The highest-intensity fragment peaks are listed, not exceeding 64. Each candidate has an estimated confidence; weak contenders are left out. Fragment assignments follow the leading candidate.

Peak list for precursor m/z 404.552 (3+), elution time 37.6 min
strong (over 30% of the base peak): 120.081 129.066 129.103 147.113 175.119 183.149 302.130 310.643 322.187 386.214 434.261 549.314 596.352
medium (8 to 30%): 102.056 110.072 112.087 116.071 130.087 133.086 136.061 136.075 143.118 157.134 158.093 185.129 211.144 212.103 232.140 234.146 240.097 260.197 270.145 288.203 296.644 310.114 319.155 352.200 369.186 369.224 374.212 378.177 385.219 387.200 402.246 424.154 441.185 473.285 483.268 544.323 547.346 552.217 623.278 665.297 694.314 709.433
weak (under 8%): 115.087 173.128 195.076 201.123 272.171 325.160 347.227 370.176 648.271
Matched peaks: y1 (147.113), y2 (260.197), y3 (347.227), y4 (434.261), y5 (547.346), b3 (310.114), b4 (424.154), b5 (552.217), b6 (665.297), y1-H2O (129.103), y1-NH3 (130.087), b6-NH3 (648.271), immonium H (110.072)
Ranking:
1. GDHNQLISSIK - 99%
Mods: none
Calculated mass: 1210.6306 Da
Intensity explained: 21%
Bonds covered: 8 of 10
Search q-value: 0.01
Measured neutral mass: 1210.634 Da
Order not fixed by the main ion series: G1-H3

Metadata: Protease: trypsin. For these measurements the instrument was Q Exactive HF and fragmentation was done by HCD.